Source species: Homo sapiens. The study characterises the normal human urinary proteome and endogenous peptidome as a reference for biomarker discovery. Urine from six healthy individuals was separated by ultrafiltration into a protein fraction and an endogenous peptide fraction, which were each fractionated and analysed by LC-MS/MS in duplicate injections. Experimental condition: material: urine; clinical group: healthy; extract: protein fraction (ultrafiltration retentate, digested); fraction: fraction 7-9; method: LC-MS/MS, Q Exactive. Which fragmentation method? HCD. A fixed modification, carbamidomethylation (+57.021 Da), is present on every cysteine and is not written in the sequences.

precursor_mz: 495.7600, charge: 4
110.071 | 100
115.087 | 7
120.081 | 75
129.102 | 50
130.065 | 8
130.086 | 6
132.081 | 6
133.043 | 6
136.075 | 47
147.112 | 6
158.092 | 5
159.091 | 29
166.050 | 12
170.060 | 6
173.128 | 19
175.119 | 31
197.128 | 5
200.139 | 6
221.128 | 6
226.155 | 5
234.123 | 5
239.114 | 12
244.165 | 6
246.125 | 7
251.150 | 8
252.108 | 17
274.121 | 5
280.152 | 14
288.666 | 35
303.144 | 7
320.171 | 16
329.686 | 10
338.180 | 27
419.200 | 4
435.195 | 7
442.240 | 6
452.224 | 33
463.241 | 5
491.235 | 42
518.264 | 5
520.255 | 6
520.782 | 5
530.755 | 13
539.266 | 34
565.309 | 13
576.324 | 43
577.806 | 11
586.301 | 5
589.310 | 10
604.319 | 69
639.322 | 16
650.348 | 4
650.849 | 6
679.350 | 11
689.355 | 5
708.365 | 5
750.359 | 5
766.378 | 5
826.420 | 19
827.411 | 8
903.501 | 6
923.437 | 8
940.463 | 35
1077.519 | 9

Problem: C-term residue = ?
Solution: R, arginine.

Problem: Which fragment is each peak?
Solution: Imm-H at 110.071 | Imm-F at 120.081 | b5 at 604.319 | Imm-Y at 136.075 | a5 at 576.324 | b4 at 491.235 | y7 at 940.463 | y8++ at 539.266 | y3 at 452.224 | y1 at 175.119 | y2 at 338.180 | y6 at 826.420 | int(HN) at 252.108 | y10++ at 639.322 | b2 at 320.171 | y8-NH3++ at 530.755 | y4 at 565.309 | b10++ at 577.806 | y5 at 679.350 | y8 at 1077.519 | int(IH) at 251.150 | y7-NH3 at 923.437 | y3-NH3 at 435.195 | b2-NH3 at 303.144 | b8 at 903.501 | y1-NH3 at 158.092 | b9++ at 520.782 | b12++ at 708.365 | a4 at 463.241

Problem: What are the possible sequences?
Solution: YRGNLVSIHNFNINYR, probability 99%

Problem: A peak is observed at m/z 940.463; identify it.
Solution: mz=940.463; ion=y7; description=the last 7 residues (NFNINYR), charge 1+

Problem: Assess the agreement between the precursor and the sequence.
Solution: m/z calculated: 495.7604. Resulting error: -0.8 ppm.